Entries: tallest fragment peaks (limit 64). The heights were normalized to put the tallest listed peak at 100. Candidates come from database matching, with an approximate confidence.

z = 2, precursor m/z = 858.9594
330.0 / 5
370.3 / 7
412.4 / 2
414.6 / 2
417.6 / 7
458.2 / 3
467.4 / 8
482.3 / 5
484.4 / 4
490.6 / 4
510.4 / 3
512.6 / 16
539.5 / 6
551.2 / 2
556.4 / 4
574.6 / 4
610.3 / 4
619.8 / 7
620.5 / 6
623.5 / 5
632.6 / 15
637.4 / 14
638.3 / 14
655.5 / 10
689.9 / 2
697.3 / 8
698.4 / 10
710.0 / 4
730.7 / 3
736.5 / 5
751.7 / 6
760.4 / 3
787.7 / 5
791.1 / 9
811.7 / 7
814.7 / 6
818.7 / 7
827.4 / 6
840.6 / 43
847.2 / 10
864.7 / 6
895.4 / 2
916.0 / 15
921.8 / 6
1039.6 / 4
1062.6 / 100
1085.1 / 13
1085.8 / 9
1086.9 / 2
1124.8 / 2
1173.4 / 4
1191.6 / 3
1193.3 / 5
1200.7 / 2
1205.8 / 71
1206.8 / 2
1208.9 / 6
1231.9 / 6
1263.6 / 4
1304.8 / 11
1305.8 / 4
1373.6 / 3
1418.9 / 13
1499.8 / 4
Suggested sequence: AAGVNVE(me)PFWPGLFAK
Confidence: strong
Formula: C84H121N19O20
Monoisotopic mass: 1715.9035 Da
Precursor error: +0.4 ppm
Intensity explained: 51%
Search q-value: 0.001
Organism: Homo sapiens
Order not shown by the fragments: A1-V4, P8-F9, P11-K16
Labelled peaks: 484.4 [a(6)+], 512.6 [b(6)+], 632.6 [y(6)+], 637.4 [b(7)-H2O+], 638.3 [b(7)-NH3+], 655.5 [b(7)+], 710.0 [y(12)++], 818.7 [y(7)+], 1062.6 [y(9)+], 1085.8 [b(10)+], 1086.9 [b(10)+ isotope], 1205.8 [y(10)+], 1206.8 [y(10)+ isotope], 1304.8 [y(11)+], 1305.8 [y(11)+ isotope], 1418.9 [y(12)+]

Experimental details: Organism(s): Homo sapiens. The sample: strain: MCF-7; material: cells; extract: immunoprecipitate, in-gel trypsin digest. Proteolysis was carried out with trypsin. Low-resolution MS/MS; allow 0.5 m/z on fragment masses.